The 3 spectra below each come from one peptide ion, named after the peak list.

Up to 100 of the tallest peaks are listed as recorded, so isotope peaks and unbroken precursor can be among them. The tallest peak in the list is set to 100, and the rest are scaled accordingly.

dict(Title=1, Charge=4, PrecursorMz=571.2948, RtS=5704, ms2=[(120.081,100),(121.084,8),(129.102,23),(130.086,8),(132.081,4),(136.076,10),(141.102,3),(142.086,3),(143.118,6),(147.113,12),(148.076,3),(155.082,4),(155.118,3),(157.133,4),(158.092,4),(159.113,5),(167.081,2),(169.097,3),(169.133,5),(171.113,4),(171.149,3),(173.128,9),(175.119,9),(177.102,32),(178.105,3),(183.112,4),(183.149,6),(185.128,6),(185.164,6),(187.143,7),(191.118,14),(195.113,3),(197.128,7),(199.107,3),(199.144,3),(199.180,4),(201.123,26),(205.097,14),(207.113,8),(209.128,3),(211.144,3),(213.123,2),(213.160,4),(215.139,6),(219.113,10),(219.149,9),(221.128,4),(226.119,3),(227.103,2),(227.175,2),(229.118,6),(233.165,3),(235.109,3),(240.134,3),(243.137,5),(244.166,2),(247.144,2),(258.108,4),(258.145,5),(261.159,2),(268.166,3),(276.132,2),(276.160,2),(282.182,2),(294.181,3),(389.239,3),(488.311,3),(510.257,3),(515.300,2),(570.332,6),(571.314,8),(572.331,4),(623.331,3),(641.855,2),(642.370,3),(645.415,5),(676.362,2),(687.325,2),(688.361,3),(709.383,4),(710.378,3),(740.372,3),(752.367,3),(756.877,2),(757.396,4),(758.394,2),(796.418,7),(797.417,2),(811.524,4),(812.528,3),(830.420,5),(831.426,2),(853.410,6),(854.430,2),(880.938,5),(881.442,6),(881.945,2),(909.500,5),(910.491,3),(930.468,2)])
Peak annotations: y1 at 147.113; y2 at 276.160; y3 at 389.239; y4 at 488.311; y7^3 at 282.182; y11^2 at 641.855; y13^2 at 756.877; y14^2 at 830.420; y15^2 at 880.938; y16^2 at 930.468; b2 at 205.097; b3 at 276.132; y1-H2O at 129.102; y1-NH3 at 130.086; y2-H2O at 258.145; b7-H2O at 752.367; a2 at 177.102; imm F at 120.081; imm F isotope at 121.084; a2 isotope at 178.105; y15^2 isotope at 881.442; y15^2 2nd isotope at 881.945
Putative peptide: GFAFVTFDDHDSVDKIVIQ[+0.9840]K
Certainty: confident, 98%
Other candidates: -
Bond coverage: 12 of 19

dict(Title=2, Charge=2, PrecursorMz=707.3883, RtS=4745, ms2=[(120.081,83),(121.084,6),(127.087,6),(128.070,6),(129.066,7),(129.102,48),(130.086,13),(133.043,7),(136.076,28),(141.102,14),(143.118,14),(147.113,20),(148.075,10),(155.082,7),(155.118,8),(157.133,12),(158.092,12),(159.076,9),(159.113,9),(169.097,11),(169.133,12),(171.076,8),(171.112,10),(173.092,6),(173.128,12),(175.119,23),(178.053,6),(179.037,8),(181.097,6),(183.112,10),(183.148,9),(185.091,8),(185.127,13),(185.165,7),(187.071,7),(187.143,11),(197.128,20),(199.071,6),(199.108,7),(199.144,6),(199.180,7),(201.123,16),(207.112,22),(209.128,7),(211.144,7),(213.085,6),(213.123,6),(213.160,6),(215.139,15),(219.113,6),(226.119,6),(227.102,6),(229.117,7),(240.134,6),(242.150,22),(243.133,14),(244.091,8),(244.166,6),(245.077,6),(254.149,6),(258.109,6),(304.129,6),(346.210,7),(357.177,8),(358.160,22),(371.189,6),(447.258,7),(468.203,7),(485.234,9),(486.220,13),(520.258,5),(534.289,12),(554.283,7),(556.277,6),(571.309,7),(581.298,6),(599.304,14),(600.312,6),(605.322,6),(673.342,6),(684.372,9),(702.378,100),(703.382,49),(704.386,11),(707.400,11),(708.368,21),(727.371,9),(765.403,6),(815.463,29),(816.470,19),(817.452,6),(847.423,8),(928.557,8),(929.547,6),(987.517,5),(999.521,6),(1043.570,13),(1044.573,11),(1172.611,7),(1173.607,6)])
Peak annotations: y1 at 147.113; y4 at 346.210; y5 at 447.258; y6 at 534.289; y7 at 605.322; y8 at 702.378; y9 at 815.463; y10 at 928.557; y11 at 1043.570; y12 at 1172.611; b2 at 129.066; b3 at 242.150; b4 at 371.189; b5 at 486.220; b6 at 599.304; y1-H2O at 129.102; y1-NH3 at 130.086; y2-NH3 at 201.123; y8-H2O at 684.372; b5-H2O at 468.203; b6-H2O at 581.298; a6 at 571.309; PAST internal at 357.177; LQ[+0.9840]N[+0.9840] internal at 358.160; PASTGA internal at 485.234; b6 isotope at 600.312; y8 isotope at 703.382; y8 2nd isotope at 704.386; y9 isotope at 816.470; y11 isotope at 1044.573; y12 isotope at 1173.607
Putative peptide: GALQ[+0.9840]N[+0.9840]IIPASTGAAK
Certainty: confident, 99%
Other candidates: -
Bond coverage: 11 of 14 | Protein match: Glyceraldehyde-3-phosphate dehydrogenase (GAPDH, P04406) | Location: 201-215

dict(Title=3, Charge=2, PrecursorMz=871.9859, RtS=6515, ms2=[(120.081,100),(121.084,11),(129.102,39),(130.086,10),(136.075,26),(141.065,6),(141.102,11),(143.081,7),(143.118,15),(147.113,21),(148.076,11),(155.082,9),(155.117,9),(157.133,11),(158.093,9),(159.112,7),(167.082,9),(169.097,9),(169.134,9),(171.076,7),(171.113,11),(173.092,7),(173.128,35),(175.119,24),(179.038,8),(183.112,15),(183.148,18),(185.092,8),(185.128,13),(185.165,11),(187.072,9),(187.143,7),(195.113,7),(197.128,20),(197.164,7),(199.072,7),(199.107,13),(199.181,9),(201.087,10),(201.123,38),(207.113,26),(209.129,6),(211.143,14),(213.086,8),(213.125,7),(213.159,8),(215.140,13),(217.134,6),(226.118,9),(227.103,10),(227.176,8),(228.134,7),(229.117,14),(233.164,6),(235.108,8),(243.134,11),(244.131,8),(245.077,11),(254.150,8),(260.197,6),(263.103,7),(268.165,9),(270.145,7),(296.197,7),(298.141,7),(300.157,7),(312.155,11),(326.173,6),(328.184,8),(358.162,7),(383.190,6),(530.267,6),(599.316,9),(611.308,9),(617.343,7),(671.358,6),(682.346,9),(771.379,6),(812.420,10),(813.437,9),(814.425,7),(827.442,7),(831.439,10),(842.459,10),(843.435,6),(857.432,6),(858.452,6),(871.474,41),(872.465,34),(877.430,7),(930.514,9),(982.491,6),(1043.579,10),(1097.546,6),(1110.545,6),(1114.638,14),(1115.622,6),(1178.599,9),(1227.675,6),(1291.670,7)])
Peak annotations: y2 at 260.197; y5 at 617.343; y7 at 831.439; y8 at 930.514; y9 at 1043.579; y10 at 1114.638; b2 at 201.123; b8 at 813.437; y7-NH3 at 814.425; b2-H2O at 183.112; b3-H2O at 254.150; b6-H2O at 611.308; b7-H2O at 682.346; a2 at 173.128
Putative peptide: SLADELALVDVLEDKL
Certainty: fairly confident, 85%
Other candidates: -
Bond coverage: 7 of 15 | Protein match: L-lactate dehydrogenase B chain (LDHB, P07195) | Location: 44-59

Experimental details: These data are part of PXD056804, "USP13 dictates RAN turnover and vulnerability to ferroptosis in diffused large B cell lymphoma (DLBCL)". Species sampled: Homo sapiens. Conditions of this sample: strain: HEK293T; material: cells; genotype: USP13 overexpression; medium: DMEM with 10% fetal bovine serum; time: 48 h after transfection. Proteins were proteolysed with trypsin. These are HCD spectra acquired on Q Exactive.